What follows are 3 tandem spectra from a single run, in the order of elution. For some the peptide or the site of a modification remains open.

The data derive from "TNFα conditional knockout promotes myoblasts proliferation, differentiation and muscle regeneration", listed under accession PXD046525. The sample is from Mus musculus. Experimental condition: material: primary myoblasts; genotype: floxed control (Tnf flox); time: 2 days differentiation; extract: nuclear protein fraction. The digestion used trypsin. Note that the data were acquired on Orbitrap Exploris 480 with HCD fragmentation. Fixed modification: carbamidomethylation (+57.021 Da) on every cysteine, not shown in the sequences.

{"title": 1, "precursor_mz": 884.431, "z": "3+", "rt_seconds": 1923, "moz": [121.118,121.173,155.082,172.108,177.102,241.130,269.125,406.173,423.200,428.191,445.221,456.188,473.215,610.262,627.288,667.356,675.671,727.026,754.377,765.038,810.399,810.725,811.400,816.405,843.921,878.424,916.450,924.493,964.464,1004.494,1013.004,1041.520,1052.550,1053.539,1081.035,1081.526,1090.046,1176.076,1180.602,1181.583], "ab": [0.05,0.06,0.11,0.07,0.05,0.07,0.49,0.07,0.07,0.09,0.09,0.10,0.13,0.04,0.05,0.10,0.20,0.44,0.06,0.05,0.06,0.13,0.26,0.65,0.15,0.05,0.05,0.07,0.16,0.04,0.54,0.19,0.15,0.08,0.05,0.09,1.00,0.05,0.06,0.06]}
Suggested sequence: GFPGNPGPPGSP(+15.99)GAAGHQGAIGSP(+15.99)GPAGPR
Estimated confidence: 0.30
Runners-up: something else (prob. 0.70)
Precursor neutral mass: 2650.271 Da
Ions assigned: internal PG = 155.082, a2 = 177.102, internal PGN = 269.125, internal PGNPG = 423.200, a5 = 445.221, b5-NH3 = 456.188, b5 = 473.215, b7-NH3 = 610.262, b7 = 627.288, y7 = 667.356, y8 = 754.377, y9 = 811.400, y28³⁺ = 816.405, y19²⁺ = 843.921, b10 = 878.424, y10 = 924.493, y22²⁺ = 964.464, y23-NH3²⁺ = 1004.494, y23²⁺ = 1013.004, y24²⁺ = 1041.520, y12 = 1052.550, y25-H2O²⁺ = 1081.035, y25-NH3²⁺ = 1081.526, y25²⁺ = 1090.046, y13 = 1180.602

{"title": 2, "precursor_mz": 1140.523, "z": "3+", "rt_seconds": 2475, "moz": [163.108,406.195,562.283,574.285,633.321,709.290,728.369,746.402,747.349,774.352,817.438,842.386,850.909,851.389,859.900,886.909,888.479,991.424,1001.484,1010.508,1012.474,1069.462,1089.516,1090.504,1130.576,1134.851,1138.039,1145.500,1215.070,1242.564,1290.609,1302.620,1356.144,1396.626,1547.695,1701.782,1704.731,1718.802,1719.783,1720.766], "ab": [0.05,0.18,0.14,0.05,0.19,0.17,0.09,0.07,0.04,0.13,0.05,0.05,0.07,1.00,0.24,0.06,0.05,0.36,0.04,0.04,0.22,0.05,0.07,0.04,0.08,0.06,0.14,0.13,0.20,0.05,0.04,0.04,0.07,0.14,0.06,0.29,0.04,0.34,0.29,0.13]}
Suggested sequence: no confident match
Precursor neutral mass: 3418.547 Da

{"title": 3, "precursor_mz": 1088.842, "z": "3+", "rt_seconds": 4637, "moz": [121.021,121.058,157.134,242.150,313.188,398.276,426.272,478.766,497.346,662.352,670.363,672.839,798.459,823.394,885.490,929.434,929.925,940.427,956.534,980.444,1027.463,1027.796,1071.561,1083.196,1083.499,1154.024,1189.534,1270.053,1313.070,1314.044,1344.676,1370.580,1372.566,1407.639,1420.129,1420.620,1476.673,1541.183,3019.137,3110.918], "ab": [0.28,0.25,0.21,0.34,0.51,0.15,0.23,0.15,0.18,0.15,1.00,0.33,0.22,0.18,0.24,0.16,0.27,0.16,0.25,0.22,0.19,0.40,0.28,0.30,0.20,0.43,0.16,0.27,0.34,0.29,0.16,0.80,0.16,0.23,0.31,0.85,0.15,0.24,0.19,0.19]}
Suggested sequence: ALGALVDSCAPGLCPDWDSWDASKPVNNAR + a sodium ion in place of a proton (+21.982 Da) (site open)
Estimated confidence: 0.40
Runners-up: something else (prob. 0.60)
Precursor neutral mass: 3263.504 Da
Ions assigned: a2 = 157.134, b3 = 242.150, b4 = 313.188, a5 = 398.276, b5 = 426.272, y9²⁺ = 478.766, b7 = 662.352, y6 = 670.363, y12²⁺ = 672.839, y7 = 798.459, y14²⁺ = 823.394, y8 = 885.490, y16²⁺ = 929.434, y9 = 956.534, b10 = 980.444, y28³⁺ = 1027.463, y28³⁺+i = 1027.796, y10 = 1071.561, y12 = 1344.676, y24²⁺ = 1370.580, b14 = 1407.639, y25²⁺ = 1420.129, y25²⁺+i = 1420.620, y26²⁺ = 1476.673